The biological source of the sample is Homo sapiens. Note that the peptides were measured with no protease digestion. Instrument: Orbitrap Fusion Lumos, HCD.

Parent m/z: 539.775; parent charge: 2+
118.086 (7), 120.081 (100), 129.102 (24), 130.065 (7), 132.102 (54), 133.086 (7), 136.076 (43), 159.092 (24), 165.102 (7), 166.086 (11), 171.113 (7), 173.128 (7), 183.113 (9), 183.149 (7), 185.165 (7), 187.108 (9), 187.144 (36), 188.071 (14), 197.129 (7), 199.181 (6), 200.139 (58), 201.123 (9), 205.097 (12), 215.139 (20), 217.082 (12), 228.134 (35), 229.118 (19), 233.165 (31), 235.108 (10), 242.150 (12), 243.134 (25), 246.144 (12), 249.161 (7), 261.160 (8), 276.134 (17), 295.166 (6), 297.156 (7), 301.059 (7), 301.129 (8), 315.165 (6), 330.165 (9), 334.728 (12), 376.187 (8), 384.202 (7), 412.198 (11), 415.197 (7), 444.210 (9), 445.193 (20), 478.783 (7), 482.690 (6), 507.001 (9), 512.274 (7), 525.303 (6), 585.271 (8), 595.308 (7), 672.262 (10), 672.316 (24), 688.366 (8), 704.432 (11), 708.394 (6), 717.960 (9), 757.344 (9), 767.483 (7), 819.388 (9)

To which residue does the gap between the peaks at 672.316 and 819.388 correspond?
Gap 147.072: phenylalanine (F), residue mass 147.068.

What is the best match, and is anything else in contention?
NLSELDFQL
Chance of being right: 99%

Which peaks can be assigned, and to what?
132.102 = y1, 228.134 = b2, 315.165 = b3, 444.210 = b4, 672.316 = b6, 819.388 = b7, 242.150 = y2-H2O, 243.134 = y2-NH3, 297.156 = b3-H2O, 200.139 = a2, 330.165 = internal-LSE, 376.187 = internal-LDF, 445.193 = internal-SELD, 120.081 = immonium F